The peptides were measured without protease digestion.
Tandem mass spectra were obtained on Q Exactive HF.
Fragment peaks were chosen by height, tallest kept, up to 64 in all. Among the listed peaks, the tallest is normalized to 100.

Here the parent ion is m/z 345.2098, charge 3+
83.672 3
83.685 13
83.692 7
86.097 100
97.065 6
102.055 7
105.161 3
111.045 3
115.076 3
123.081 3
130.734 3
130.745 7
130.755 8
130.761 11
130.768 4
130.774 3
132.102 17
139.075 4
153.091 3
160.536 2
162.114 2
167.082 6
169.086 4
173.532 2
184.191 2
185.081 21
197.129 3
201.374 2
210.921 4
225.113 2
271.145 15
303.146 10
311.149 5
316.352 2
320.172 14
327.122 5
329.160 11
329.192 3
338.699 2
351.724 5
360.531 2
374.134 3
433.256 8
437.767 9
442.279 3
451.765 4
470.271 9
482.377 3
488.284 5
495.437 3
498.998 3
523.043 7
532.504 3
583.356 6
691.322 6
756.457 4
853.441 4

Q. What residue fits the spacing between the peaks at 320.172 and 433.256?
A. Gap: 113.084 | Match: leucine or isoleucine (L/I) | Residue mass: 113.084

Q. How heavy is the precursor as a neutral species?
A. 1032.608 Da, calculated as (m/z − 1.00728) × 3.

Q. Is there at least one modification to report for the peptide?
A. No, none to report.

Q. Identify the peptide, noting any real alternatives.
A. YRIIRAEL [0.98]

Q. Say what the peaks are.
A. 132.102 y1+; 488.284 y4+; 320.172 b2+; 433.256 b3+; 351.724 b5++; 451.765 b7++; 470.271 y4-H2O+; 583.356 y5-H2O+; 303.146 b2-NH3+; 756.457 b6-NH3+; 86.097 imm L/I; 102.055 imm E